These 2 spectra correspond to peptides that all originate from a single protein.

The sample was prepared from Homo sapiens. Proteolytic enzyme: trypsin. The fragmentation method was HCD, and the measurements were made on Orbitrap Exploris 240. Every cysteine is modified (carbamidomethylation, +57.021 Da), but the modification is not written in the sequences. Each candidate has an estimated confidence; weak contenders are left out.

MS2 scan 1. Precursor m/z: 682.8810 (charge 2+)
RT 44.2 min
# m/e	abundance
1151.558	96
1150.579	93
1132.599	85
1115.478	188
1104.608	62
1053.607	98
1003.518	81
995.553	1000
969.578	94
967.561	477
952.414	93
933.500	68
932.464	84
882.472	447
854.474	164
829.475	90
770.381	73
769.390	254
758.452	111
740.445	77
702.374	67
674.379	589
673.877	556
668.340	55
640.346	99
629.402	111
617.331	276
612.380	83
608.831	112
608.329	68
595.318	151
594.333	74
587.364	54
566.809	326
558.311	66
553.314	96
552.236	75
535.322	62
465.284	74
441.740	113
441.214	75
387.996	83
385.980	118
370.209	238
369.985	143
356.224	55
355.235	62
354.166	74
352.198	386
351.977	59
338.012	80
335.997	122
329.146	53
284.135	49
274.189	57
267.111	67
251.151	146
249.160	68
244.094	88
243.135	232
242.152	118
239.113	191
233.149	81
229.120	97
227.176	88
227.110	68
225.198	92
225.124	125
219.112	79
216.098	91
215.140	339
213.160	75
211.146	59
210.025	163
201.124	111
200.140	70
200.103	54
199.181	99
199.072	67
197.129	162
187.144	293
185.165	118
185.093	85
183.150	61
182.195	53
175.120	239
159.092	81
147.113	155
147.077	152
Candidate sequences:
1. SRGPLEELLHTL, probability 99%
Assigned peaks:
y2	233.149
y3	370.209
y7	854.474
y8	967.561
b6	640.346
b7	769.390
b8	882.472
b8++	441.740
b9	995.553
b10	1132.599
b10++	566.809
b11++	617.331
y2-H2O	215.140
y3-H2O	352.198
y4-H2O	465.284
b2-NH3	227.110
b3-NH3	284.135
b11-H2O++	608.329
b11-NH3++	608.831
precursor-H2O++	673.877
precursor-NH3++	674.379
internal PL-CO	183.150
internal LL-CO	199.181
internal PL	211.146
internal LE-H2O	225.124
internal LL	227.176
internal HT	239.113
internal LE	243.135
internal LH	251.151

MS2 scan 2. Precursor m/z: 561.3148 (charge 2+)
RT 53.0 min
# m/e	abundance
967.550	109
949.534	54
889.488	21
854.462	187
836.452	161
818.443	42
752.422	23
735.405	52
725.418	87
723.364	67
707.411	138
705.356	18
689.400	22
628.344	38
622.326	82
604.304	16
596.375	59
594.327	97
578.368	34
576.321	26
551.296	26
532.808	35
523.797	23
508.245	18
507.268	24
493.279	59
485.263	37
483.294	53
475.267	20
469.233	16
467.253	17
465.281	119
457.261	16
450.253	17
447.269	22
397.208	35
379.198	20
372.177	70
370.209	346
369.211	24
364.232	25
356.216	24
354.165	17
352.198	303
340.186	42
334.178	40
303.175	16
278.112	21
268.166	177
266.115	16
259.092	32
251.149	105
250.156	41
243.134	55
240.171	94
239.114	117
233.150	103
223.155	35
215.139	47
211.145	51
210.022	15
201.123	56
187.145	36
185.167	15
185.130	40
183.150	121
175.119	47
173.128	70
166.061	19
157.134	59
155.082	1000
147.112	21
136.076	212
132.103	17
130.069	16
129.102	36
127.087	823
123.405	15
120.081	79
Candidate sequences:
1. GPLEELLHTL, probability 99%
Assigned peaks:
y1	132.103
y2	233.150
y3	370.209
y4	483.294
y5	596.375
y6	725.418
y7	854.462
y8	967.550
y9++	532.808
b2	155.082
b3	268.166
b4	397.208
b7	752.422
b8	889.488
y2-H2O	215.139
y3-H2O	352.198
y4-H2O	465.281
y5-H2O	578.368
y6-H2O	707.411
y7-H2O	836.452
y8-H2O	949.534
y8-H2O++	475.267
y9-H2O++	523.797
b3-H2O	250.156
b4-H2O	379.198
b5-H2O	508.245
a2	127.087
a3	240.171
a4	369.211
internal PL-CO	183.150
internal PL	211.145
internal LH-CO	223.155
internal HT	239.114
internal LE	243.134
internal LH	251.149
internal EE	259.092
internal PLE	340.186
internal LEE-H2O	354.165
internal ELL	356.216
internal LLH	364.232
internal LEE	372.177
internal LEEL	485.263
internal ELLH	493.279

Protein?
Centrosomal protein of 131 kDa (CEP131, Q9UPN4).

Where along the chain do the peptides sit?
SRGPLEELLHTL (453-464), GPLEELLHTL (455-464).

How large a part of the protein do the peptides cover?
12 of 1083 amino acid residues (1%).